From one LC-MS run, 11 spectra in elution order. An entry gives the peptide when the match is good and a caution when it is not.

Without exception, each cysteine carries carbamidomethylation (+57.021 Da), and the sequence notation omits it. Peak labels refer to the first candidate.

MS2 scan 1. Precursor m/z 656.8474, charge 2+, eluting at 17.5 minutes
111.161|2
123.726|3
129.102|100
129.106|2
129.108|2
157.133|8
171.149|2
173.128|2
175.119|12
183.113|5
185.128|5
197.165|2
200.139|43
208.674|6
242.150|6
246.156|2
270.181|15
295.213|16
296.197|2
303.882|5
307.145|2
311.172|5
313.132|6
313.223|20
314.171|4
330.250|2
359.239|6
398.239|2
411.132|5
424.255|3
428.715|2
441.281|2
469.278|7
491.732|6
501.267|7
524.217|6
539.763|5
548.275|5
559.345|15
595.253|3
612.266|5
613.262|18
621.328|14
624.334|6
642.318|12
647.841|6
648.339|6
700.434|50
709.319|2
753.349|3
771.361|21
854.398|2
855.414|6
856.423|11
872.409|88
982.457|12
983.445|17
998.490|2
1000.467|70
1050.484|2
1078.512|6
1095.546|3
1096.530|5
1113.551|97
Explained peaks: 175.12 y1 +R; 246.16 y2 +A; 359.24 y3 +L; 642.32 y6 +N[Ammonia-loss]GE; 771.36 y7 +E; 872.41 y8 +T; 1000.47 y9 +Q; 1113.55 y10 +L; 621.33 y11^2 +K; 200.14 b2 +AK; 313.22 b3 +L; 441.28 b4 +Q; 753.35 y7-18; 854.40 y8-18; 982.46 y9-18; 983.45 y9-17; 491.73 y9-18^2; 1095.55 y10-18; 1096.53 y10-17; 548.28 y10-18^2; 183.11 b2-17; 295.21 b3-18; 296.20 b3-17; 424.26 b4-17; 647.84 parent-18^2; 157.13 int LA-28; 185.13 int LA; 242.15 int LQ; 314.17 int ELA; 648.34 parent-18^2+i
Candidates:
1) AKLQTEN[Ammonia-loss]GELAR (70%)
2) something else (30%)

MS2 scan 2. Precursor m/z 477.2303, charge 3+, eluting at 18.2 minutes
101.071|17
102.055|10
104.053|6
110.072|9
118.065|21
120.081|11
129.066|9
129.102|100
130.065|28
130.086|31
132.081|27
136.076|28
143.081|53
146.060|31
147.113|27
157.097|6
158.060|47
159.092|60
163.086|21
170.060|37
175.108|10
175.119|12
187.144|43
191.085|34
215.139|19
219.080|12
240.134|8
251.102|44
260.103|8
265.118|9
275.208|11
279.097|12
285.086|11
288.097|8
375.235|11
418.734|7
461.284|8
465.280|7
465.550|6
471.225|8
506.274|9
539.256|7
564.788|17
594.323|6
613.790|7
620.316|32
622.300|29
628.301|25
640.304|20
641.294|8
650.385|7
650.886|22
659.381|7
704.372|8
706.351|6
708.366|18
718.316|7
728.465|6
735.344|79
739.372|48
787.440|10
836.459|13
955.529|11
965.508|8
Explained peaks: 147.11 y1 +K; 275.21 y2 +K; 465.28 y3 +W[Trp->Kynurenin]; 594.32 y4 +E; 708.37 y5 +N; 836.46 y6 +K; 418.73 y6^2; 965.51 y7 +E; 564.79 y8^2 +Y; 622.30 y9^2 +D; 129.10 y1-18; 130.09 y1-17; 613.79 y9-17^2; 471.23 parent-18^3; 102.06 Imm-E; 136.08 Imm-Y; 159.09 Imm-W
Candidates:
1) WDYEKNEW[Trp->Kynurenin]KK (90%)

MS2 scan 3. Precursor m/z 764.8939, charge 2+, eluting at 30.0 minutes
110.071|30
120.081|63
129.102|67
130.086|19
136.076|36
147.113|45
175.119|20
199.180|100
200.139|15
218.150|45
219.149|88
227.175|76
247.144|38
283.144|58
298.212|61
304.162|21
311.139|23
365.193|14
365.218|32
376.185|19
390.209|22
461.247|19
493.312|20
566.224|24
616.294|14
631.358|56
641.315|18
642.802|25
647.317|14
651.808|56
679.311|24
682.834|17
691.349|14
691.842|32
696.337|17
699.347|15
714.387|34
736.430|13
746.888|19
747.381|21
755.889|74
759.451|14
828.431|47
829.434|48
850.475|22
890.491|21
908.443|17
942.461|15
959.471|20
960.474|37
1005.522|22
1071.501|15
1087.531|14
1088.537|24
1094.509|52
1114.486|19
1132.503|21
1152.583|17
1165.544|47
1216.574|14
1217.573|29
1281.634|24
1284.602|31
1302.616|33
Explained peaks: 147.11 y1 +K; 631.36 y5; 759.45 y6 +K; 890.49 y7 +M; 1005.52 y8 +D; 1152.58 y9 +F; 1281.63 y10 +E; 641.32 y10^2; 247.14 b2 +FV; 376.19 b3 +E; 129.10 y1-18; 130.09 y1-17; 219.15 a2; 120.08 Imm-F
Candidates:
1) FVEFDMKPVCKK selected as M+1 (99%)

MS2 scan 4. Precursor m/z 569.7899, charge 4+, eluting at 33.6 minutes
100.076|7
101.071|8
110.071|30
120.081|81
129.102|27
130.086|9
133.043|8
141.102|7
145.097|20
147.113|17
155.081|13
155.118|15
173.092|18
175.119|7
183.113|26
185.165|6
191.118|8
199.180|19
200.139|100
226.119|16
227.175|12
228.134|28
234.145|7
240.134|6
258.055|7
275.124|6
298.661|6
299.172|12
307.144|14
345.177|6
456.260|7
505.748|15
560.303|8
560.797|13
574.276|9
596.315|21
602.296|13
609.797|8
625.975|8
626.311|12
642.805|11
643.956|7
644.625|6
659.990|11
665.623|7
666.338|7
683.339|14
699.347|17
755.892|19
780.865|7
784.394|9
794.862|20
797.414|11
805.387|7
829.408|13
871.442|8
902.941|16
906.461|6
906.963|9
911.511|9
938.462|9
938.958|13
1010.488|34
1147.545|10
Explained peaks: 147.11 y1 +K; 234.15 y2 +S; 596.32 y5 +PHQ; 298.66 y5^2; 784.39 y7 +ST; 1010.49 y9 +PE; 505.75 y9^2; 1147.55 y10 +H; 574.28 y10^2; 642.81 y11^2 +H; 699.35 y12^2 +I; 755.89 y13^2 +I; 829.41 y14^2 +M[Oxidation]; 902.94 y15^2 +F; 602.30 y15^3; 938.46 y16^2 +A; 625.98 y16^3; 683.34 y18^3 +AT; 228.13 b2 +NL; 299.17 b3 +A; 129.10 y1-18; 130.09 y1-17; 345.18 y3-17; 173.09 y3-17^2; 797.41 y14-64^2; 906.46 y16-64^2; 200.14 a2; 199.18 int II-28; 227.18 int II; 275.12 int HH; 101.07 Imm-Q; 110.07 Imm-H; 120.08 Imm-F; 626.31 y16^3+i; 906.96 y16-64^2+i; 938.96 y16^2+i
Candidates:
1) NLATAFM[Oxidation]IIHHPESTPHQSK selected as M+1 (99%)

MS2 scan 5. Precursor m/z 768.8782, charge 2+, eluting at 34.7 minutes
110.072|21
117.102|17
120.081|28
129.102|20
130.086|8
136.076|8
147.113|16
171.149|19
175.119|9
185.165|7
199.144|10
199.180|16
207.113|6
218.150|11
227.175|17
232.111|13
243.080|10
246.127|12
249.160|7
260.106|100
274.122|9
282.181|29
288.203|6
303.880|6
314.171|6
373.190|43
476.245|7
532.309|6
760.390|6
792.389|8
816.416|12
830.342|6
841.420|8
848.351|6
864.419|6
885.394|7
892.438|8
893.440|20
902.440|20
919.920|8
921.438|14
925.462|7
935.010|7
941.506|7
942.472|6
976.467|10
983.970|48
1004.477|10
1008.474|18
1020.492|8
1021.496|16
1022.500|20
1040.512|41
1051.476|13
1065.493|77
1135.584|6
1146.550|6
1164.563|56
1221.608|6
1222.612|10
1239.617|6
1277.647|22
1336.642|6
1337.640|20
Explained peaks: 147.11 y1 +K; 218.15 y2 +A; 532.31 y6; 864.42 y8 +NW[Dioxidation]; 921.44 y9 +G; 1008.47 y10 +S; 1065.49 y11 +G; 1164.56 y12 +V; 1277.65 y13 +I; 260.11 b2 +VC; 373.19 b3 +I; 129.10 y1-18; 130.09 y1-17; 1146.55 y12-18; 232.11 a2
Candidates:
1) VCIVGSGNW[Dioxidation]GSAVAK (85%)
2) something else (15%)

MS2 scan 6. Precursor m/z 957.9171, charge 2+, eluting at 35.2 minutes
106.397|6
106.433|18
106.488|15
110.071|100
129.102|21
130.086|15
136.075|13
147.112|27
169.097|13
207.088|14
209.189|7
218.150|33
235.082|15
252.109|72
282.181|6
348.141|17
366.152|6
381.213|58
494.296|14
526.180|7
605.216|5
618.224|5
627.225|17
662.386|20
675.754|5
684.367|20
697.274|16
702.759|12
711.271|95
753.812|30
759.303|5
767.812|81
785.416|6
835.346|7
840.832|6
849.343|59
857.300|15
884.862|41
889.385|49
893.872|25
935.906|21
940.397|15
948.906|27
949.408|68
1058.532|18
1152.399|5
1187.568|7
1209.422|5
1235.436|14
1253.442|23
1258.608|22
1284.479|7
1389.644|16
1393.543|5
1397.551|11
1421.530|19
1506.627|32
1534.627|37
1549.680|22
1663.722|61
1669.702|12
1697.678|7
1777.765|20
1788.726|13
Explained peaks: none made
Candidates: none found

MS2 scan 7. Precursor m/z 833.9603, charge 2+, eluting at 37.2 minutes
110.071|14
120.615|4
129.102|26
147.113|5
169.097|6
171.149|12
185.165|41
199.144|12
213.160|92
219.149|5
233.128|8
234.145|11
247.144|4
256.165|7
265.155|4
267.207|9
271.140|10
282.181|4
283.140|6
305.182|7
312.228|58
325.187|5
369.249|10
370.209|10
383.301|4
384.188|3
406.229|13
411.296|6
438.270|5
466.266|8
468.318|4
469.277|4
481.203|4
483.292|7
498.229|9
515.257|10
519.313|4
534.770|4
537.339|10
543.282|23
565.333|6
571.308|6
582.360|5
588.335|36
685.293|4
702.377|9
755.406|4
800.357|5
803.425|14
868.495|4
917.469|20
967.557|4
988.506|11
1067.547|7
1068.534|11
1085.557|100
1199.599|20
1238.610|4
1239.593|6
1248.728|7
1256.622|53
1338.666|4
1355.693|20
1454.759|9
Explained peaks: 147.11 y1 +K; 755.41 y6; 868.50 y7 +L; 967.56 y8 +V; 1248.73 y11 +PAL; 247.14 b2 +FV; 129.10 y1-18; 702.38 y13-17^2; 498.23 b5-18; 219.15 a2; 110.07 Imm-H
Candidates:
1) FVGDPALVLN[Deamidated]DIHKK (45%)
2) something else (55%)

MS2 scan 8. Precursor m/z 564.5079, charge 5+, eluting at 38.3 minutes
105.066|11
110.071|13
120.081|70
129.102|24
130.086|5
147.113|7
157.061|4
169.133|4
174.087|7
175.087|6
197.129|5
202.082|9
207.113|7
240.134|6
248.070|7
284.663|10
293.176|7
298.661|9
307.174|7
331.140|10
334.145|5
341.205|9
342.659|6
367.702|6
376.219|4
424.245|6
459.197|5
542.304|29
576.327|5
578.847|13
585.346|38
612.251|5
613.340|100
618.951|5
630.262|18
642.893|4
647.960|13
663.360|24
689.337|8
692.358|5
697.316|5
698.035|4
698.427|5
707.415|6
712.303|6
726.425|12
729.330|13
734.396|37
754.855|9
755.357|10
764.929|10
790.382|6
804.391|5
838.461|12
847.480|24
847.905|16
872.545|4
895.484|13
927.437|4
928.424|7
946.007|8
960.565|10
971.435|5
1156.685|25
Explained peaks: 147.11 y1 +K; 576.33 y4 +CLR; 663.36 y5 +S; 734.40 y6 +A; 367.70 y6^2; 847.48 y7 +I; 424.25 y7^2; 960.57 y8 +I; 1156.69 y10 +PV; 578.85 y10^2; 642.89 y11^2 +K; 707.42 y12^2 +E; 764.93 y13^2 +D; 838.46 y14^2 +F; 895.48 y15^2 +N; 946.01 y16^2 +T; 698.04 y18^3 +NS; 542.30 b5; 613.34 b6 +A; 307.17 b6^2; 726.43 b7 +L; 129.10 y1-18; 130.09 y1-17; 120.08 b2-17^2; 298.66 b6-17^2; 585.35 a6; 698.43 a7; 169.13 int PV-28; 174.09 int NS-28; 197.13 int PV; 202.08 int NS; 248.07 int SC
Candidates:
1) VRTANALNSTNFDEKPVIIASCLRK selected as M+1 (99%)

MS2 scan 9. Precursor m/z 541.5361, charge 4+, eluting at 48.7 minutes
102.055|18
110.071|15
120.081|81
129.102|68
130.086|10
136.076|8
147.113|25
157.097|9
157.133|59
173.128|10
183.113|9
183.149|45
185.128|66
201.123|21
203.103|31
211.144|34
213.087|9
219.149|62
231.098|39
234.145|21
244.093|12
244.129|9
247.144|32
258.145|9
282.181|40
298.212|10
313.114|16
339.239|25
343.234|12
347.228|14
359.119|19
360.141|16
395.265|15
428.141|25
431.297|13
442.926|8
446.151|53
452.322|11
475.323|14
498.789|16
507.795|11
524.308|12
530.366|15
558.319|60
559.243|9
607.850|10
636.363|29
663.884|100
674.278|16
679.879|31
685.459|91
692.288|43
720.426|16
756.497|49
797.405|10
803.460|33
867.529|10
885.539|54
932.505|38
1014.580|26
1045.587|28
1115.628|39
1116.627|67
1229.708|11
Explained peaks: 147.11 y1 +K; 234.15 y2 +S; 347.23 y3 +L; 475.32 y4 +K; 685.46 y6 +PL; 343.23 y6^2; 756.50 y7 +A; 885.54 y8 +E; 1014.58 y9 +E; 507.80 y9^2; 1115.63 y10 +T; 558.32 y10^2; 607.85 y11^2 +V; 636.36 y12^2 +G; 679.88 y13^2 +S; 247.14 b2 +VF; 692.29 b7; 129.10 y1-18; 130.09 y1-17; 867.53 y8-18; 498.79 y9-18^2; 674.28 b7-18; 219.15 a2; 157.10 int GV; 173.13 int LS-28; 183.11 int LS-18; 183.15 int PL-28; 201.12 int LS; 203.10 int TE-28; 211.14 int PL; 213.09 int TE-18; 231.10 int TE; 244.09 int N[Deamidated]GA; 244.13 int SGV; 258.15 int LSG; 282.18 int APL; 339.24 int PLK; 359.12 int N[Deamidated]GAD; 360.14 int TEE; 452.32 int PLKL; 102.06 Imm-E; 120.08 Imm-F
Candidates:
1) VFSN[Deamidated]GADLSGVTEEAPLKLSK (90%)

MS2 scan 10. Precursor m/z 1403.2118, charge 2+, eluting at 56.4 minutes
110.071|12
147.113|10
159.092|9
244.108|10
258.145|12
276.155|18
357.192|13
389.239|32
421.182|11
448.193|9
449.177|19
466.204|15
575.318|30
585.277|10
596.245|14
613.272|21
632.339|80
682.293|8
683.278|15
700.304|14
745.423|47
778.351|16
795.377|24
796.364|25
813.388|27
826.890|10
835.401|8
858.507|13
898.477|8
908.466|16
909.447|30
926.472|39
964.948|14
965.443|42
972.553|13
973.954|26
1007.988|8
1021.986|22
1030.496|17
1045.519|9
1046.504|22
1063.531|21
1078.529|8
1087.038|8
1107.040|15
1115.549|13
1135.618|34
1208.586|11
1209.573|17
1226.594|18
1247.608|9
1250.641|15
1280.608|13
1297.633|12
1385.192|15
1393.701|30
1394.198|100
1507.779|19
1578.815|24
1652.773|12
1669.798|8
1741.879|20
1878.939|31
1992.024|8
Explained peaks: 147.11 y1 +K; 276.16 y2 +E; 389.24 y3 +L; 575.32 y4 +W; 632.34 y5 +G; 745.42 y6 +L; 858.51 y7 +I; 972.55 y8 +N; 1135.62 y9 +Y; 1250.64 y10 +D; 1507.78 y13 +GTV; 1578.82 y14 +A; 1741.88 y15 +Y; 1878.94 y16 +H; 1992.02 y17 +I; 466.20 b4; 613.27 b5 +F; 700.30 b6 +S; 813.39 b7 +L; 926.47 b8 +I; 1063.53 b9 +H; 1226.59 b10 +Y; 1297.63 b11 +A; 1669.80 b15; 835.40 b15^2; 973.95 b17^2 +YN; 1030.50 b18^2 +I; 1087.04 b19^2 +L; 1115.55 b20^2 +G; 1208.59 b21^2 +W; 258.15 y2-18; 448.19 b4-18; 449.18 b4-17; 596.25 b5-17; 682.29 b6-18; 683.28 b6-17; 795.38 b7-18; 796.36 b7-17; 908.47 b8-18; 909.45 b8-17; 1045.52 b9-18; 1046.50 b9-17; 1209.57 b10-17; 1280.61 b11-17; 1652.77 b15-17; 826.89 b15-17^2; 964.95 b17-18^2; 965.44 b17-17^2; 1021.99 b18-17^2; 1078.53 b19-17^2; 1107.04 b20-17^2; 585.28 a5; 898.48 a8; 1393.70 parent-18^2; 1394.20 parent-17^2; 244.11 int GW; 357.19 int LGW; 110.07 Imm-H; 159.09 Imm-W
Candidates:
1) QEAHFSLIHYAGTVDYNILGWLEK selected as M+1 (99%)

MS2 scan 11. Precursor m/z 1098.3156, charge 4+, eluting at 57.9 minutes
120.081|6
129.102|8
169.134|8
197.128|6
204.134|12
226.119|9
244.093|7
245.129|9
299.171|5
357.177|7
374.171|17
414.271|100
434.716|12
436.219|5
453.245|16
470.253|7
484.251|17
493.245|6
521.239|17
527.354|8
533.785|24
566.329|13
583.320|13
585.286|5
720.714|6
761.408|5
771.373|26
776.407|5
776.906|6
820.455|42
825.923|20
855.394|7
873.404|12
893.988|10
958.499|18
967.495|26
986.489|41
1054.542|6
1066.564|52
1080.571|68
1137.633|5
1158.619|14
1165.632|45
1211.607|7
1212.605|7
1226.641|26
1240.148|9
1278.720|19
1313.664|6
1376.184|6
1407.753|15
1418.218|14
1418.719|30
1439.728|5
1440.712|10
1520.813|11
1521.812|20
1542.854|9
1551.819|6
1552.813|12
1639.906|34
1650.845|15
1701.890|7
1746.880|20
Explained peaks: 204.13 y2 +GK; 414.27 y4 +PI; 527.35 y5 +I; 1542.85 y14; 1639.91 y15 +P; 820.46 y15^2; 893.99 y16^2 +F; 1080.57 y19^2 +PFE; 720.71 y19^3; 1158.62 y21^2 +GV; 1240.15 y22^2 +Y; 1313.66 y23^2 +M[Oxidation]; 771.37 b7; 434.72 b8^2 +P; 967.50 b9 +V; 484.25 b9^2; 1066.56 b10 +V; 533.79 b10^2; 1165.63 b11 +V; 583.32 b11^2; 1278.72 b12 +L; 1407.75 b13 +E; 1521.81 b14 +N; 761.41 b14^2; 1650.85 b15 +E; 825.92 b15^2; 129.10 y1-18; 1137.63 a11; 169.13 int PV-28; 197.13 int PV; 244.09 int EN; 245.13 int PF; 357.18 int LEN; 374.17 int PFE; 521.24 int PFEF; 120.08 Imm-F
Candidates:
1) SAIRDNNPVVVLENELM[Oxidation]YGVPFEFPPEAQSKDFLIPIGK selected as M+1 (85%)
2) something else (15%)

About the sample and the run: The origin of the sample is Homo sapiens. Sample details: material: right atrium biopsy; clinical group: mitral valve regurgitation; fraction: 5. The protein sample was treated with trypsin for digestion. Spectra were recorded on Q Exactive using HCD fragmentation.